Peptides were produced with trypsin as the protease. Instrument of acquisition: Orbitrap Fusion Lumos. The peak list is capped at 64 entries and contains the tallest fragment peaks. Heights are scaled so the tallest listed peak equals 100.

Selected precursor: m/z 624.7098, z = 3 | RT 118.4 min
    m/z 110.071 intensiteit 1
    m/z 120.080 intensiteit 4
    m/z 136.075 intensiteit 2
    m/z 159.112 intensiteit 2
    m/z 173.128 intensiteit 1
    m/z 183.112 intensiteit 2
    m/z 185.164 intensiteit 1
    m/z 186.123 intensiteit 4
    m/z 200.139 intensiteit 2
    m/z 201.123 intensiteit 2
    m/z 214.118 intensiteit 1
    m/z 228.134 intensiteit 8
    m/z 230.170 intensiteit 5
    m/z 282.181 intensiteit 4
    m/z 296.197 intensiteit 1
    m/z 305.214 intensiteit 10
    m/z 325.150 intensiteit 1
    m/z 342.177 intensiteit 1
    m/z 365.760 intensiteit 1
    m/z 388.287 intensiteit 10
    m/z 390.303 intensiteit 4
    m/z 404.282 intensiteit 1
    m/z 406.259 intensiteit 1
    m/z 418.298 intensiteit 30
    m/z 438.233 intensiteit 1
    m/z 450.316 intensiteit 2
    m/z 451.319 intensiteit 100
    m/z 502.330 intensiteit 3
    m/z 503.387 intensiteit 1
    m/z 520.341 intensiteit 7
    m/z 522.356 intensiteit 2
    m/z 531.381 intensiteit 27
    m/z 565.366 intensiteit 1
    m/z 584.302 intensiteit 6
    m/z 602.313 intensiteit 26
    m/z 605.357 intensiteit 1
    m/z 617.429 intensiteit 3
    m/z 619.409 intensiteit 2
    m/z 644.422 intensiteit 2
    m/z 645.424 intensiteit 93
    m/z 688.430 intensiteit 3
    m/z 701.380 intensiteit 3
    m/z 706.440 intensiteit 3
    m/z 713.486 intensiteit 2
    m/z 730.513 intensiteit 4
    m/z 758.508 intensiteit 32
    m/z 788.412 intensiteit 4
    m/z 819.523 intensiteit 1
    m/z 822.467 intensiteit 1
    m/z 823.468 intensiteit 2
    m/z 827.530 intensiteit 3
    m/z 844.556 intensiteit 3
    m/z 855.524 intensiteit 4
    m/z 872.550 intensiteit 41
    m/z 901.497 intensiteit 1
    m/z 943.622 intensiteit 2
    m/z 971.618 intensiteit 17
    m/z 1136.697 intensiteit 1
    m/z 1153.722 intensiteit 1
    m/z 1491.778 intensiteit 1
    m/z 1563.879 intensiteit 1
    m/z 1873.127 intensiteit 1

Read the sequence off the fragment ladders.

The precursor ion (m/z 624.7098, charge 3+) has a neutral mass of 1871.108 Da.

y-ion series, C-terminus onward, starting at 19.018 (water plus a proton):
y1 451.319: +432.301 = K(+304.21)
y2 602.313: +150.994 = C(+47.98)
y3 701.380: +99.067 = V
y4 788.412: +87.032 = S
y5 901.497: +113.085 = L/I
Beyond the last y ion, up to the whole peptide (MH+): 970.62 = a gap (residues unknown)

b ladder (N-terminus first), start = proton (1.007):
b1 418.298: +417.291 = L/I with the terminal +304.21
b2 531.381: +113.083 = L/I
b3 645.424: +114.043 = N
b4 758.508: +113.084 = L/I
b5 872.550: +114.042 = N
b6 971.618: +99.068 = V

Peptide: [TMTpro]-LININVLSVC[Trioxidation]K[TMTpro] | calculated mass: 1871.105 Da. Note that the steps do not separate L from I.

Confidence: highly likely
Annotated peaks: 173.128 internal-LS-CO, 183.112 internal-LS-H2O, 186.123 internal-NV-CO, 200.139 internal-IN-CO, 201.123 internal-LS, 214.118 internal-NV, 228.134 internal-IN, 305.214 tag ion, 342.177 internal-NIN, 390.303 a1+, 418.298 b1+, 451.319 y1+, 503.387 a2+, 531.381 b2+, 584.302 y2-H2O+, 602.313 y2+, 617.429 a3+, 645.424 b3+, 701.380 y3+, 730.513 a4+, 758.508 b4+, 788.412 y4+, 844.556 a5+, 855.524 b5-NH3+, 872.550 b5+, 901.497 y5+, 943.622 a6+, 971.618 b6+, 1153.722 b8-H2O+